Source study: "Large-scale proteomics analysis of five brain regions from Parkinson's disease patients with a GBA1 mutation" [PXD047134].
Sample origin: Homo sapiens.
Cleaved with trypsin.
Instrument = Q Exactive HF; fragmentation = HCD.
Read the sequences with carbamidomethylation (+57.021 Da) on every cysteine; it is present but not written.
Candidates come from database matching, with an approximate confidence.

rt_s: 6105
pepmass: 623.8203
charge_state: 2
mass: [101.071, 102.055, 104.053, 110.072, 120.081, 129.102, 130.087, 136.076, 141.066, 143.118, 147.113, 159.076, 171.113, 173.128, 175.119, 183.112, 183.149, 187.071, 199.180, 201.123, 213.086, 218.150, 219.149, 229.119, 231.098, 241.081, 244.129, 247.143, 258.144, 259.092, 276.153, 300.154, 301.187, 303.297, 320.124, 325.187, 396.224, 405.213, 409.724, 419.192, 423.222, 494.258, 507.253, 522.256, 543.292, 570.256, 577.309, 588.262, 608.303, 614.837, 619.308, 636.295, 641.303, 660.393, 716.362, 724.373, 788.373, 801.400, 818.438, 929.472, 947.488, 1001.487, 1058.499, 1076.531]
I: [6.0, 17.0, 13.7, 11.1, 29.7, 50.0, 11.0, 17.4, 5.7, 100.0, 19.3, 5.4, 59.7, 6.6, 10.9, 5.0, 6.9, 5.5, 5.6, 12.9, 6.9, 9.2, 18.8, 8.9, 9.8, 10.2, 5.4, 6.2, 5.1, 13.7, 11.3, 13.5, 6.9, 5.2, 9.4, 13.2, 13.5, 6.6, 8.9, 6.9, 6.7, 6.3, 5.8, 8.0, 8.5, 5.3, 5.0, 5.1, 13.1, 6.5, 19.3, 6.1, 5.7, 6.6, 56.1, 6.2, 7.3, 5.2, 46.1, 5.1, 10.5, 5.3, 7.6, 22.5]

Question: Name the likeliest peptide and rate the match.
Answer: AVEEPLNAFKE
Match confidence: almost certain

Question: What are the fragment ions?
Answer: E immonium 102.055, F immonium 120.081, a2 143.118, b2 171.113, internal VE-28 201.123, internal VE 229.119, internal EE-28 231.098, internal EE-18 241.081, y2-18 258.144, internal EE 259.092, y2 276.153, b3 300.154, internal PLN 325.187, internal PLNA 396.224, y3-18 405.213, y7^2 409.724, y3 423.222, y4 494.258, internal PLNAF 543.292, y5 608.303, y7 818.438, y8-18 929.472, y8 947.488, y9 1076.531

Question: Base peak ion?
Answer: The ion a2 accounts for m/z 143.118: the first 2 residues (AV), charge 1+, minus CO.

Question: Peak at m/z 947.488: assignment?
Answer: Ion: y8. m/z: 947.488. Corresponds to the last 8 residues (EPLNAFKE), charge 1+.

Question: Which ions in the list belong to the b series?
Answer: b2 and b3.

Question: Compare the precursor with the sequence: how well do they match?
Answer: Theoretical m/z 623.8193; mass error +1.5 ppm.